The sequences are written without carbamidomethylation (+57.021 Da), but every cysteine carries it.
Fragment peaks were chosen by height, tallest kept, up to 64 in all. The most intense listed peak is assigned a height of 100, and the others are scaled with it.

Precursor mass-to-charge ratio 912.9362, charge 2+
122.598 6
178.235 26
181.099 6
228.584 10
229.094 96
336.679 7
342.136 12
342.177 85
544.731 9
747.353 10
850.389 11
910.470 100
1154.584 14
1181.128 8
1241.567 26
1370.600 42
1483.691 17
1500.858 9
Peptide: NNLIESEDPEDFFKK
ID confidence: highly likely, 90%
Close rivals: none close
PTMs: none
Molecular formula: C81H121N19O29
Precursor error: +0.0 ppm
Bond coverage: 5 of 14
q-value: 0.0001
Protein: Uncharacterized protein LOC113505135 (LOC113505135, A0A7E5WSA1)
Location: 331-345
Neutral mass: 1823.858 Da
Annotation:
b2	229.094
b3	342.177
y7	910.470
y10	1241.567
y11	1370.600
y12	1483.691

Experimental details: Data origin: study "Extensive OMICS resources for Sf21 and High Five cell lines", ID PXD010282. The study's record names Spodoptera frugiperda and Trichoplusia ni. Recorded for this sample: strain: High Five; material: cells; extract: tryptic peptides, high pH reversed-phase prefractionated; method: MaxQuant Andromeda peak list, HCD FTMS. Proteolytic enzyme: trypsin. Where isotope peaks gave a fragment's charge, it was converted to its singly charged m/z.